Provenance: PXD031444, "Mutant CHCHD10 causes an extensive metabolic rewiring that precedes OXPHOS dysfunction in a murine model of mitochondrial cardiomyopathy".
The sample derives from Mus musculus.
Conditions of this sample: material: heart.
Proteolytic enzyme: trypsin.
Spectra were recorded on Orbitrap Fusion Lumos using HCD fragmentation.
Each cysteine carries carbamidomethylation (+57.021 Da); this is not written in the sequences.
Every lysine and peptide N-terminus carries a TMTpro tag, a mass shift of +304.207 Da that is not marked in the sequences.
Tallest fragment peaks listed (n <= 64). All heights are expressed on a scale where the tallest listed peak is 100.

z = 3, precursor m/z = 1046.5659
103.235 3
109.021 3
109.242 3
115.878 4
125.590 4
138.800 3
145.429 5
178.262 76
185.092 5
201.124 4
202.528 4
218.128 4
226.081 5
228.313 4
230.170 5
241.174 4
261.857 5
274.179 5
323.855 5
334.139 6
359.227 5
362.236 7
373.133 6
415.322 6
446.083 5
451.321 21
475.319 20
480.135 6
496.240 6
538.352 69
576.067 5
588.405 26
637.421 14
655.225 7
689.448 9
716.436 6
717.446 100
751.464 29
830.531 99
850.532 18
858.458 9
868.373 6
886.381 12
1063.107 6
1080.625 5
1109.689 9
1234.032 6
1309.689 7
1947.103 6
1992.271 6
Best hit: GLIEIPSLSEENEINDTEVNVSK
Match probability: 0.99
PTMs: only the fixed ones
Calculated monoisotopic mass: 3136.6636 Da
Precursor error: +3.9 ppm
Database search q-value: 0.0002
Precursor neutral mass: 3136.676 Da
Order taken from the database: P6-I14, N15-D16, T17-E18
Matched peaks:
185.09,internal PS
201.12,internal SL
362.24,b1
373.13,internal EEN
451.32,y1
475.32,b2
538.35,y2
588.41,b3
637.42,y3
689.45,a4
717.45,b4
751.46,y4
830.53,b5
850.53,y5
1080.63,y7
1109.69,b8-H2O
1309.69,y9